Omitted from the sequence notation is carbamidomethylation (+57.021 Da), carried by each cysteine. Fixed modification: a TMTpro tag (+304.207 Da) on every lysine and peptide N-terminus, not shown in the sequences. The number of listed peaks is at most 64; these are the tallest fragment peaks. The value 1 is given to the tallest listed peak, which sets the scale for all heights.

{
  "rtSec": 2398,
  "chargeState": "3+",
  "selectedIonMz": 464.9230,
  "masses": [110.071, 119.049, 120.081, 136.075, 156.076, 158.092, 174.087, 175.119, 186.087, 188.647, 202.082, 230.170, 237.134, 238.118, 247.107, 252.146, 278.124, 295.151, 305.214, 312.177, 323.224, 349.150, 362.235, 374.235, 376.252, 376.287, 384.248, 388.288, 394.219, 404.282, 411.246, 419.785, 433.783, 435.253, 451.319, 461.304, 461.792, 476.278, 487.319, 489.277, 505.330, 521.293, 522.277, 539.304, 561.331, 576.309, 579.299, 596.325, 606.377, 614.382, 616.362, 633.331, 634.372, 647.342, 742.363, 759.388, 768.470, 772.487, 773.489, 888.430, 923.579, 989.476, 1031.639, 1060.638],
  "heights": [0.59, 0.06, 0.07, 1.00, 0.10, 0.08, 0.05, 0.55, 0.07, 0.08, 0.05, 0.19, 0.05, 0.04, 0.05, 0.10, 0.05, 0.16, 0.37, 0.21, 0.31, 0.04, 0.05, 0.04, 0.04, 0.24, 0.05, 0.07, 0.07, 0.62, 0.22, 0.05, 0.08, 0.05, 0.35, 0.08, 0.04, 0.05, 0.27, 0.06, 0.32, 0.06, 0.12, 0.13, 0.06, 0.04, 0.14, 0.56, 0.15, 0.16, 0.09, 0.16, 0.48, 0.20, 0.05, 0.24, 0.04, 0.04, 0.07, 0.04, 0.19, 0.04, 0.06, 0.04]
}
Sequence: VTEYGQVHR 0.99
Molecular formula: C55[13C]7H98N16[15N]2O18 | Monoisotopic mass: 1391.7482 Da | Error: -0.7 ppm | Explained intensity: 68% | Bond coverage: 8 of 8 | Organism: Mus musculus
Peaks accounted for:
| m/z | ion |
|---|---|
| 175.119 | y(1) |
| 312.177 | y(2) |
| 411.246 | y(3) |
| 539.304 | y(4) |
| 596.325 | y(5) |
| 759.388 | y(6) |
| 888.430 | y(7) |
| 989.476 | y(8) |
| 404.282 | b(1) |
| 505.330 | b(2) |
| 634.372 | b(3) |
| 158.092 | y(1)-NH3 |
| 295.151 | y(2)-NH3 |
| 394.219 | y(3)-NH3 |
| 521.293 | y(4)-H2O |
| 522.277 | y(4)-NH3 |
| 579.299 | y(5)-NH3 |
| 742.363 | y(6)-NH3 |
| 487.319 | b(2)-H2O |
| 616.362 | b(3)-H2O |
| 376.287 | a(1) |
| 606.377 | a(3) |
| 186.087 | internal GQ |
| 237.134 | internal VH |
| 349.150 | internal YGQ |
| 110.071 | immonium H |
| 136.075 | immonium Y |
| 305.214 | cleaved tag |

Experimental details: The origin of the sample is Mus musculus. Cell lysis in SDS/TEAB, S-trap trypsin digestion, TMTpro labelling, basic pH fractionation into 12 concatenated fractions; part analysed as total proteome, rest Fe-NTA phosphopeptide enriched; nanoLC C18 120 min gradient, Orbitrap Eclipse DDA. Conditions of this sample: material: chondrocytes; extract: total protein (unenriched); fraction: 10. Protease for the digest: trypsin.